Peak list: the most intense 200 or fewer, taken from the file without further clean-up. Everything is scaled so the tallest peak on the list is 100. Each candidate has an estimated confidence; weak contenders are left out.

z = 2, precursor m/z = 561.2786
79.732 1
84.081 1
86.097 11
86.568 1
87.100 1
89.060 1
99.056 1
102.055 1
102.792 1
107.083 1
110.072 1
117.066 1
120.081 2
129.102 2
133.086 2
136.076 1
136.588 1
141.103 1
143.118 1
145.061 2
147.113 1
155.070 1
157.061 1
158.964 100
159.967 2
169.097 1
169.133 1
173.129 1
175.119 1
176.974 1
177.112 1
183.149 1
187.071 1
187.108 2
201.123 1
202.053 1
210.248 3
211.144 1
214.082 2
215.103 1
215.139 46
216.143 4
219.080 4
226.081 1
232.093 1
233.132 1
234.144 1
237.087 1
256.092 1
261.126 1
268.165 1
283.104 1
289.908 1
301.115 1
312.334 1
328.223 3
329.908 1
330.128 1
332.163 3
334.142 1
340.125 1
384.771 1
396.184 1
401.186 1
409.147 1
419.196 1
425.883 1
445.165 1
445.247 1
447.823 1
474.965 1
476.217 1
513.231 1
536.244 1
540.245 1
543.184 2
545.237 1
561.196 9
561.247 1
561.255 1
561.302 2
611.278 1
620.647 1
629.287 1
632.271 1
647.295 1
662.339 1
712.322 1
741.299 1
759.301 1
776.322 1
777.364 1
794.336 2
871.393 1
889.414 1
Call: GSSSGSIAM(+15.99)LPV (strong)
Modifications: oxidation on M9 | Molecular formula: C46H80N12O18S | Calculated monoisotopic mass: 1120.5434 Da | Bonds covered: 5 of 11 | From protein: Putative adhesin (NCAV_1344, A0A2K5AS86) | Protein's organism: Candidatus Nitrosocaldus | Measured neutral mass: 1120.543 Da | Order not shown by the fragments: G1-S2, S4-A8, P11-V12
Peak annotations: {"86.10": "L/I immonium", "87.10": "L/I immonium isotope", "117.07": "a2", "145.06": "b2", "214.08": "b3-H2O", "215.14": "y2", "216.14": "y2 isotope", "232.09": "b3", "301.12": "b4-H2O", "328.22": "y3", "332.16": "internal IAM(+15.99)", "419.20": "internal SIAM(+15.99)", "445.17": "b6-H2O", "445.25": "internal IAM(+15.99)L", "629.29": "b8-H2O", "647.30": "b8", "776.32": "b9-H2O", "794.34": "b9", "889.41": "b10-H2O"}

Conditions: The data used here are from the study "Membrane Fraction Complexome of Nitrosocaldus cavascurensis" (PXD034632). Sample source (organism): Candidatus Nitrosocaldus cavascurensis. Recorded for this sample: material: cell membrane fraction; medium: freshwater medium with 1 mM ammonium chloride and 1 mM pyruvate; setting: bioreactor batch culture at 68 °C, pH 7.0; extract: n-dodecyl-beta-D-maltoside solubilized membrane proteins, blue-native PAGE gel bands. The protease used was trypsin. The mass spectrometer used for acquisition was Q Exactive HF. Multiply charged fragments may be listed at their singly charged m/z, since the data were charge-deconvoluted.